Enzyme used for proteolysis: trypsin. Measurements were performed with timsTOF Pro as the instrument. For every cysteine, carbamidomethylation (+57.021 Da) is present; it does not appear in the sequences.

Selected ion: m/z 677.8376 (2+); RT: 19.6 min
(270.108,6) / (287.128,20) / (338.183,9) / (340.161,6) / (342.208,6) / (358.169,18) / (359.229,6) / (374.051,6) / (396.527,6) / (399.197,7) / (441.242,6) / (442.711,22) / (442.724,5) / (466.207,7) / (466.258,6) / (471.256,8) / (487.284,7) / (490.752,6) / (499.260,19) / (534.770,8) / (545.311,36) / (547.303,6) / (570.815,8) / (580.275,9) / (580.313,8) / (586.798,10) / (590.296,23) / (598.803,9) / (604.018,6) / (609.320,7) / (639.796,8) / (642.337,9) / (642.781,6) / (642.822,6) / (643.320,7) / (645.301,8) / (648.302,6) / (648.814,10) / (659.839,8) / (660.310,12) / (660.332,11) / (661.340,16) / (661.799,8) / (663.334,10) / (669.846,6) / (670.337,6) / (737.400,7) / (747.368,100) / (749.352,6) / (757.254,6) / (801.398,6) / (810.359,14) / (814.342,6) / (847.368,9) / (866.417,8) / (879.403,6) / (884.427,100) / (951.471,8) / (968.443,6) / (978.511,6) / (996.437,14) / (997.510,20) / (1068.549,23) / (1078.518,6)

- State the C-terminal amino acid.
  R = arginine.

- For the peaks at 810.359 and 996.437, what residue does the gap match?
  The gap is 186.078, which matches tryptophan (W), residue mass 186.079.

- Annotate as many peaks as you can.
    884.43 y7
  747.37 y6
  545.31 y4
  1068.55 y9
  590.30 b6-H2O
  287.13 b3
  997.51 y8
  499.26 y8 2+
  358.17 b4
  996.44 b9
  810.36 b8
  660.33 y5
  642.34 y11 2+
  598.80 y10 2+
  866.42 y7-H2O
  534.77 y9 2+
  471.26 b5
  643.32 y5-NH3
  490.75 y8-NH3 2+
  968.44 a9
  270.11 b3-NH3
  342.21 y3-NH3
  340.16 b4-H2O
  442.72 y7 2+

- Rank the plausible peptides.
  ASQALHSDWLAR
Match confidence: high, 99%
Other contenders: none in contention